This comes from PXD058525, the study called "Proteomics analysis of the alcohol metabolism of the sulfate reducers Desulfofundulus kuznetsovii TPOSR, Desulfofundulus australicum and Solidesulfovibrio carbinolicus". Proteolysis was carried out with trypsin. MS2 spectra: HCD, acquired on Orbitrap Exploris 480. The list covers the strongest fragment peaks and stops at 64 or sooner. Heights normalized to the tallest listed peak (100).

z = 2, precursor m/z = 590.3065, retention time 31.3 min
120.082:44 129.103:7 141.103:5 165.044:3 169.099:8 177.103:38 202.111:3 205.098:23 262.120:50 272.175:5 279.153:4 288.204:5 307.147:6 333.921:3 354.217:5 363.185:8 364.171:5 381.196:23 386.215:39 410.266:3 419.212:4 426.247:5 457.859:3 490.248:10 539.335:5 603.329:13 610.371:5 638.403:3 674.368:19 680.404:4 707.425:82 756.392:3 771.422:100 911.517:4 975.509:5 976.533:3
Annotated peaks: 272.18 y2, 419.21 y3, 490.25 y4, 603.33 y5, 674.37 y6, 771.42 y7, 386.22 y7²⁺, 975.51 y9, 205.10 b2, 262.12 b3, 426.25 y4-CH4SO, 539.34 y5-CH4SO, 610.37 y6-CH4SO, 707.43 y7-CH4SO, 354.22 y7-CH4SO²⁺, 911.52 y9-CH4SO, 177.10 a2, 141.10 internal PA-CO, 169.10 internal PA, 120.08 imm. F
Peptide call: GFGFPALAM(ox)PR
Reliability: very high, 99%
PTMs: oxidation on M9 | Elemental formula: C55H82N14O13S | Calculated mass: 1178.5907 Da | Precursor error: +6.6 ppm | Matched intensity: 85% | Bond coverage: 8 of 10 | Protein match: Hsp20/alpha crystallin family protein (C3Y92_06030, A0A4V0YQM5) | Residues: 61-71